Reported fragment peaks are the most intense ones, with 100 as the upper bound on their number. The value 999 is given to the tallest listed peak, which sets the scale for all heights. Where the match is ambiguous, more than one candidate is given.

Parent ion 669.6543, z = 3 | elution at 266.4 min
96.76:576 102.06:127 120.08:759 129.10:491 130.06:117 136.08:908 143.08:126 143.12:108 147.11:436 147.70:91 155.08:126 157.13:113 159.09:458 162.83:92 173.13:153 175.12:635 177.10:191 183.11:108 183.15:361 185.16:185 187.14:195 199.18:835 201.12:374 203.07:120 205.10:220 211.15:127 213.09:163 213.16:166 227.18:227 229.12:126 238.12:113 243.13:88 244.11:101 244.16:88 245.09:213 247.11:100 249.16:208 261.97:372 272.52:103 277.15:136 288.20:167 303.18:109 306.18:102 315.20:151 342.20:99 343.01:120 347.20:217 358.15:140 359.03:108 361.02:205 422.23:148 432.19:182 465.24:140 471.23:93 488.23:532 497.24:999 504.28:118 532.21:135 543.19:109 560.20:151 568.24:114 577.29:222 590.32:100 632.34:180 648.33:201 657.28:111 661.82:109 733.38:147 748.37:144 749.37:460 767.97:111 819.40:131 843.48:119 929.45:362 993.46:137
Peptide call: SDNGWIIIDPM[+15.9949]TATETAR (confidence 0.90)
Modified residues: oxidation on M11; Elemental formula: C85H135N23O31S; Calculated monoisotopic mass: 2005.9415 Da; Precursor error: -0.2 ppm; Cleavages seen: 8 of 17; Measured neutral mass: 2005.941 Da; Order not shown by the fragments: S1-D2, N3-W5, I6-D9, P10-M11, T14-E15, T16-A17
Fragment ions:
102.06,E immonium
159.09,W immonium
175.12,y1
203.07,b2
342.20,internal IID
347.20,y3
358.15,internal NGW
465.24,y9-CH4SO²⁺
471.23,internal NGWI
488.23,y9-H2O²⁺
497.24,y9²⁺
532.21,a5
543.19,b5-NH3
560.20,b5
577.29,y5
648.33,y6
749.37,y7
993.46,y9

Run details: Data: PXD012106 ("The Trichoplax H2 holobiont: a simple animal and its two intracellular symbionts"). Organism: Trichoplax sp. H2. Sample conditions: material: whole animals. Digestion of the proteins employed trypsin. Instrument used: Q Exactive. Fragmentation used: HCD.